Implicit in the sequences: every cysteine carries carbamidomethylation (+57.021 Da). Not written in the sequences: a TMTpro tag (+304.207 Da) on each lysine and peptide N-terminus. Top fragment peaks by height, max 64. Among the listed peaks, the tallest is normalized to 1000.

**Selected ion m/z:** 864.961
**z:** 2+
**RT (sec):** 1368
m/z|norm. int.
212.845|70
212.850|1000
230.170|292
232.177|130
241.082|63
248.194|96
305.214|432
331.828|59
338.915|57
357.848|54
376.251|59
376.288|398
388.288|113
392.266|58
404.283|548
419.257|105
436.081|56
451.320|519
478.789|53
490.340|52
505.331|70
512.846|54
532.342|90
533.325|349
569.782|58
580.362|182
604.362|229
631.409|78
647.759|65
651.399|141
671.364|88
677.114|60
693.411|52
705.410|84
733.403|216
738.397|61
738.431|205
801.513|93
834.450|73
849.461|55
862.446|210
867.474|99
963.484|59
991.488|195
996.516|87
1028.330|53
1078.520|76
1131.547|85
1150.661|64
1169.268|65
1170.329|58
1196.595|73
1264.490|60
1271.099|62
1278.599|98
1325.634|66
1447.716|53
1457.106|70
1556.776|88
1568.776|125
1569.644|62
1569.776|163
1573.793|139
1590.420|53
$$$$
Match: VEAEEESAEK, secure
Modified residues: only the fixed ones
Molecular formula: C61[13C]14H123N13[15N]4O28
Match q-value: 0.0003
From protein: DNA-binding protein SATB (Satb2, A6IP31)
Order taken from the database: none
Fragment assignments: 305.21 whole tag, 376.29 a1, 404.28 b1, 451.32 y1, 505.33 a2, 533.33 b2, 580.36 y2, 604.36 b3, 651.40 y3, 705.41 a4, 733.40 b4, 738.43 y4, 834.45 a5, 849.46 y5-H2O, 862.45 b5, 867.47 y5, 991.49 b6, 996.52 y6, 1078.52 b7, 1131.55 b8-H2O, 1196.60 y8, 1278.60 b9, 1325.63 y9

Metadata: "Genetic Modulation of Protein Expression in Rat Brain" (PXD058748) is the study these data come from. Origin (species): Rattus norvegicus. Sample conditions: material: whole brain. Enzymatic digestion was performed using trypsin. Peptides were fragmented with HCD and the spectra were recorded on Orbitrap Fusion.